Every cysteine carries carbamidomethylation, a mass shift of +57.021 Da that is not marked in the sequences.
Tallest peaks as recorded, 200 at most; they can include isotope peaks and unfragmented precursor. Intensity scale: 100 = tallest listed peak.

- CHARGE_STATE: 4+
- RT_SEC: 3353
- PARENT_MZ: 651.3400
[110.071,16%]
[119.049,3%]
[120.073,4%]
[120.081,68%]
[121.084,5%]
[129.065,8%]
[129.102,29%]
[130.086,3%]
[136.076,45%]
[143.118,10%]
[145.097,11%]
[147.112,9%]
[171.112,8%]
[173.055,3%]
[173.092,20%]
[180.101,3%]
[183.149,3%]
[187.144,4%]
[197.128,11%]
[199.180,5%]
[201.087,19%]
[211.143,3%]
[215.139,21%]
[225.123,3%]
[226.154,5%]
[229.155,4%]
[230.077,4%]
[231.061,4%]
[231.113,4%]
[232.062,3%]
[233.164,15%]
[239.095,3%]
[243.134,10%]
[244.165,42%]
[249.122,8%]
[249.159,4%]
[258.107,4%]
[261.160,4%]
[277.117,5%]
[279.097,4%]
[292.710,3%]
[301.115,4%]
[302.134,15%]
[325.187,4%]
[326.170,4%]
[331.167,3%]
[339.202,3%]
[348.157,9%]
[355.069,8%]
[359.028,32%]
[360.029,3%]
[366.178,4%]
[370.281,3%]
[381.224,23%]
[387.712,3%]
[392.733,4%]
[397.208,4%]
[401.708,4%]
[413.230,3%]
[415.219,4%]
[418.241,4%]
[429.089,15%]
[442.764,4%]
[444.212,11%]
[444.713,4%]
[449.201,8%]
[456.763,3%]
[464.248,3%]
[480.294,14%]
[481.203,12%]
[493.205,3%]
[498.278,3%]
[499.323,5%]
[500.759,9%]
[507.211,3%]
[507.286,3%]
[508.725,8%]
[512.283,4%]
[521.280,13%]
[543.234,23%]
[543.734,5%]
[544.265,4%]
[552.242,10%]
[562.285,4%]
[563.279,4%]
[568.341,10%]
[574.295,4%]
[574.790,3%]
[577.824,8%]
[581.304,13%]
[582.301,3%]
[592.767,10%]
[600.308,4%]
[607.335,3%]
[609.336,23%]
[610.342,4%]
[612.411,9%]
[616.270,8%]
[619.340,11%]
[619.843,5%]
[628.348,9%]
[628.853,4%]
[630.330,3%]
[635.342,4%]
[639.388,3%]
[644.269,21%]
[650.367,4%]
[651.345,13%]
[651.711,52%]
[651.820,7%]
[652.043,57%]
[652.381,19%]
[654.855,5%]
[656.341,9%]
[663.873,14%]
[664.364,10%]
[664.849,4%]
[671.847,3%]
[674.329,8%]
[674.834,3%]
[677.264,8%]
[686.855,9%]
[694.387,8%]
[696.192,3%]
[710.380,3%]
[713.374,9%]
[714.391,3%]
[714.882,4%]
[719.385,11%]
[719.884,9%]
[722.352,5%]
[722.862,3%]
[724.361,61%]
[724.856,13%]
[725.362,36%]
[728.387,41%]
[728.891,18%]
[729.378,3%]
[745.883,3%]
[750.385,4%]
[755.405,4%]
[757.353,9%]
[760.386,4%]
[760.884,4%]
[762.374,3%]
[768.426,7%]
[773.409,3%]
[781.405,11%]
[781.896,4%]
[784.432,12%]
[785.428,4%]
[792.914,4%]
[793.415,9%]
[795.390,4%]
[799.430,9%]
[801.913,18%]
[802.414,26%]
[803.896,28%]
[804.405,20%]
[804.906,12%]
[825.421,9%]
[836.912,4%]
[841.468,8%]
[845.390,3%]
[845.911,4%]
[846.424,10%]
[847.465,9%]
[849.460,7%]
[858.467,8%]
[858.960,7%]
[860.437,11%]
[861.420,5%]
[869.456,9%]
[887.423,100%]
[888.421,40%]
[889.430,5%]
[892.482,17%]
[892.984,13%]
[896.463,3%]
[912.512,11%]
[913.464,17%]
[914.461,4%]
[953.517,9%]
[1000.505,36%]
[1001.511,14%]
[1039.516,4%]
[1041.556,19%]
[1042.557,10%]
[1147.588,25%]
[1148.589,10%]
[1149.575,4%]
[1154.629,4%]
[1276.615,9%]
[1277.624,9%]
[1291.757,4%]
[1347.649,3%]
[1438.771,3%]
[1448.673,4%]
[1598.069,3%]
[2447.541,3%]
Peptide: KKIEIGDGAELTAEFLYDEVHPK, 0.99
Calculated monoisotopic mass: 2601.3326 Da
From protein: Twinfilin-2 (TWF2, Q6IBS0)
Residues: 293-315
Taxon: Homo sapiens
Marked peaks:
y7: 887.423
immonium F: 120.081
y6: 724.361
immonium Y: 136.076
y2: 244.165
b14²⁺: 728.387
y7 isotope: 888.421
y6 isotope: 725.362
y8: 1000.505
b2²⁺: 129.102
b15²⁺ isotope: 802.414
y9: 1147.588
y3: 381.224
y5: 609.336
internal LT: 215.139
internal TA: 173.092
b10: 1041.556
internal AE: 201.087
b14²⁺ isotope: 728.891
b15²⁺: 801.913
immonium H: 110.071
internal TAE: 302.134
internal FL-CO: 233.164
b13²⁺: 663.873
y4: 480.294
y8 isotope: 1001.511
b10²⁺: 521.280
internal DEVH: 481.203
y7²⁺: 444.212
internal LT-H2O: 197.128
y13²⁺: 781.405
b12-H2O²⁺: 619.340
b9: 912.512
internal TA-CO: 145.097
b14-H2O²⁺: 719.385
b10 isotope: 1042.557
internal IE: 243.134
y9 isotope: 1148.589
internal IG-CO: 143.118
internal AEF: 348.157
b5: 612.411
y10: 1276.615
b14-H2O²⁺ isotope: 719.884
y10 isotope: 1277.624
y1: 147.112
y8²⁺: 500.759
b12²⁺: 628.348
b15-NH3²⁺: 793.415
y22³⁺: 825.421
internal EF-CO: 249.122
b11²⁺: 577.824
internal GA: 129.065
b8: 841.468
internal IG: 171.112
y11²⁺: 674.329
b16²⁺: 858.467
internal TAEF: 449.201
b16-H2O²⁺: 849.460
internal EF: 277.117
immonium F isotope: 121.084
b4: 499.323
y7 2nd isotope: 889.430
b13-H2O²⁺: 654.855
b12-H2O²⁺ isotope: 619.843
y2-H2O: 226.154
y14²⁺: 845.911
internal GDGA: 301.115
b12²⁺ isotope: 628.853
internal FL: 261.160
b7²⁺: 392.733
y14-H2O²⁺: 836.912
internal EVH: 366.178
y5 isotope: 610.342
b10-H2O²⁺: 512.283
b15-H2O²⁺: 792.914
internal GAE: 258.107
internal YD: 279.097
y7²⁺ isotope: 444.713
internal LT-CO: 187.144
internal GDG: 230.077
internal AELT: 415.219
y9²⁺: 574.295
b11: 1154.629
internal GD: 173.055
y1-NH3: 130.086
internal IE-H2O: 225.123
b3: 370.281
y11²⁺ isotope: 674.834
b9²⁺: 456.763
internal YDEV: 507.211
y11: 1347.649

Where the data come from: organism=Homo sapiens. Fragmentation mode: HCD.